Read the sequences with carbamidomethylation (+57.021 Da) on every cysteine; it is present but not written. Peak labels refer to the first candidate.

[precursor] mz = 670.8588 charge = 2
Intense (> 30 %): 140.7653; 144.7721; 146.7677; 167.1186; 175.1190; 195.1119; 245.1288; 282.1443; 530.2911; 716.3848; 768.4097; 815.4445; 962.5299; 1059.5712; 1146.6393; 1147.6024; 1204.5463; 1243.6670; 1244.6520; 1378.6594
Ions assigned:
175.1190 y1+
716.3848 y6+
815.4445 y7+
962.5299 y8+
1059.5712 y9+
530.2911 y9++
1243.6670 y11+
195.1119 b2+
282.1443 b3+
167.1186 a2+
245.1288 int(PF)
Proposed peptide: PPSPFVYLGHAR
Match probability: 0.99
Other candidates: none
Modified residues: none | Share of listed intensity explained: 63% | Cleavages seen: 7 of 11 | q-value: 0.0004 | Protein's organism: Cupriavidus metallidurans | Termini: one end was not made by the enzyme

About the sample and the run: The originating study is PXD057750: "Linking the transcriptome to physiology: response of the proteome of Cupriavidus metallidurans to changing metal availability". The sample under study is from Cupriavidus metallidurans CH34. Sample details: medium: Tris-buffered mineral salt medium with sodium gluconate. Digestion enzyme: trypsin. Peptides were fragmented with HCD and the spectra were recorded on Orbitrap Exploris 480.